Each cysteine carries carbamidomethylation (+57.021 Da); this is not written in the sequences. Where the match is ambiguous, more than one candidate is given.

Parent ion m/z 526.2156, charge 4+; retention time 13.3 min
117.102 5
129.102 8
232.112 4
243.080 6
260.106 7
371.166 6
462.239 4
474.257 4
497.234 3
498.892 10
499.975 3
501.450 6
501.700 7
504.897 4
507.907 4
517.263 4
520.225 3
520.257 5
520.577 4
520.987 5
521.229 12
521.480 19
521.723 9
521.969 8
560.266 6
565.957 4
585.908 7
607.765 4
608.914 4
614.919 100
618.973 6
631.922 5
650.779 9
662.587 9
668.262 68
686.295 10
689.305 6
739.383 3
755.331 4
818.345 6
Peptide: VCSSCHASCYTCRGGSPR [fairly confident]
Modified residues: only the fixed ones
Molecular formula: C80H128N30O29S4
Calculated mass: 2100.8346 Da
Bond coverage: 5 of 17
Residues the ladder does not order: S4-H6, S8-R18
Ions assigned: 232.112 -> a2, 260.106 -> b2, 501.450 -> y17 4+, 501.700 -> y17 4+ M+1, 585.908 -> y15 3+, 614.919 -> y16 3+, 650.779 -> y11 2+, 668.262 -> y17 3+, 686.295 -> y12 2+

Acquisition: Experimental condition: run type: standard. Fragmented by HCD. Sample: chemically synthesised peptides.